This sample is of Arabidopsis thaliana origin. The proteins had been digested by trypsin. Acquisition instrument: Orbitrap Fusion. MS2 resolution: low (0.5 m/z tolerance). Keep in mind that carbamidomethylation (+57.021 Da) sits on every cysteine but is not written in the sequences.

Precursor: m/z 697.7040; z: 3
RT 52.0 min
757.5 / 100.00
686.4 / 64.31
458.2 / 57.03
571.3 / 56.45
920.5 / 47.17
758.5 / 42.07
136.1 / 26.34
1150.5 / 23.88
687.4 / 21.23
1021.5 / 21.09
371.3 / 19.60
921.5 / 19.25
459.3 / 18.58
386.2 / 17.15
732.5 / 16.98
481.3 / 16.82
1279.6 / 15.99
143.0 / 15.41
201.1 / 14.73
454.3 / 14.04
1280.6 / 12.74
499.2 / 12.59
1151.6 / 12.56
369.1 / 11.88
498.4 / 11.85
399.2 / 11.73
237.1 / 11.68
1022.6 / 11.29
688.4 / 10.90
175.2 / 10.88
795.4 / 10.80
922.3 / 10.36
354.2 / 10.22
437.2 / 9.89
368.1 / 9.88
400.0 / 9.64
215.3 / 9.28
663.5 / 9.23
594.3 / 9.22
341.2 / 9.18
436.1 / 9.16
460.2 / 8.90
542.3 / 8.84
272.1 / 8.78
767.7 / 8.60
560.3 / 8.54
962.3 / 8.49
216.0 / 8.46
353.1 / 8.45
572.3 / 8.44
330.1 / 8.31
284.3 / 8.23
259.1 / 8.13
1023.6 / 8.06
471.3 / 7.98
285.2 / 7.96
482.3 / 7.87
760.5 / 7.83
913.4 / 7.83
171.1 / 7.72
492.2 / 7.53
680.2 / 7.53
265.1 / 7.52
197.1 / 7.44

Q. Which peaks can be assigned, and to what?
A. 175.2 -> y1 +R, 371.3 -> y3 +PV, 458.2 -> y4 +S, 571.3 -> y5 +I, 686.4 -> y6 +D, 757.5 -> y7 +A, 920.5 -> y8 +Y, 1021.5 -> y9 +T, 1150.5 -> y10 +E, 1279.6 -> y11 +E, 171.1 -> b2 +GI, 285.2 -> b3 +N, 386.2 -> b4 +T, 499.2 -> b5 +L, 354.2 -> y3-NH3, 368.1 -> b4-H2O, 369.1 -> b4-NH3, 481.3 -> b5-H2O, 594.3 -> b6-H2O, 143.0 -> a2 or b3++, 136.1 -> Y immonium, 459.3 -> y4 M+1, 572.3 -> y5 M+1, 687.4 -> y6 M+1, 758.5 -> y7 M+1, 921.5 -> y8 M+1, 1022.6 -> y9 M+1, 1151.6 -> y10 M+1, 1280.6 -> y11 M+1

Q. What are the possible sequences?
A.
#1 GINTLLSLEETYADISPVR: high, 99%

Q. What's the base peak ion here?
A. mz=757.5; ion=y7; description=the last 7 residues (ADISPVR), charge 1+

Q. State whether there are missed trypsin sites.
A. Count: 0.

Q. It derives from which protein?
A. CDK5RAP1-like protein (At4g36390, Q8H0V1), residues 262 to 280 (other genes whose proteins hold it: 1).